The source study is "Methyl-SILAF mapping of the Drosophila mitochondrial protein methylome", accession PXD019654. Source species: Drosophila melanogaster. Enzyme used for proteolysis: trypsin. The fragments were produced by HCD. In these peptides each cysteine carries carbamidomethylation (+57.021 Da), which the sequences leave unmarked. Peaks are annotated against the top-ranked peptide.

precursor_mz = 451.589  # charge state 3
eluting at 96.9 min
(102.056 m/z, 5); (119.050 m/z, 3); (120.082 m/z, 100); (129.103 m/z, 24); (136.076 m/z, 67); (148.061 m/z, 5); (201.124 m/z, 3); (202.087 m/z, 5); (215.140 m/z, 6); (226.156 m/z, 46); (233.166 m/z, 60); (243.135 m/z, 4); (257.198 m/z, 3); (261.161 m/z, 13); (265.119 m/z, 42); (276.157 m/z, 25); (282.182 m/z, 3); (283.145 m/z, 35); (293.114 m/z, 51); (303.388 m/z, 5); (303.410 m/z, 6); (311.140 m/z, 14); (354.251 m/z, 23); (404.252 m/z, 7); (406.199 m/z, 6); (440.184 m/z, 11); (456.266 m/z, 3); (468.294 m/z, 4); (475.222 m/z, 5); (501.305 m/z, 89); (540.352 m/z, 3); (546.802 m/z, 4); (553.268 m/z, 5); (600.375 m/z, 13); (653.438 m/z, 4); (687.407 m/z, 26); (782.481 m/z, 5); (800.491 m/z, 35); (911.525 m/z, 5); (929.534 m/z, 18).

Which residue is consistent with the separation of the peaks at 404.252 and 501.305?
The gap is 97.053, which matches proline (P), residue mass 97.053.

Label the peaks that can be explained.
148.06: y1, 276.16: y2, 404.25: y3, 501.31: y4, 600.38: y5, 687.41: y6, 800.49: y7, 929.53: y8, 546.80: y9^2+, 261.16: b2, 553.27: b4, 782.48: y7-H2O, 911.53: y8-H2O, 456.27: y8-H2O^2+, 233.17: a2, 201.12: internal LS, 215.14: internal EL-CO, 226.16: internal PK, 243.14: internal EL, 257.20: internal KK, 265.12: internal YE-CO, 283.15: internal FY-CO, 293.11: internal YE, 311.14: internal FY, 354.25: internal PKK, 406.20: internal YEL, 440.18: internal FYE, 102.06: immonium E, 120.08: immonium F, 136.08: immonium Y

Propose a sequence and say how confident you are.
LFYELSVPKKE
ID confidence: 0.99

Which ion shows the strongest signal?
It is immonium F at m/z 120.082: the immonium ion of phenylalanine.

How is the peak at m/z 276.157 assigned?
That peak, m/z 276.157, is y2: the last 2 residues (KE), charge 1+.

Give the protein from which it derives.
Cytochrome c oxidase subunit 7A, mitochondrial (COX7A, Q9VHS2), residues 79 to 89 (other genes whose proteins hold it: 1).

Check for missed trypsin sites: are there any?
The number of missed sites is 2: after K9 and K10.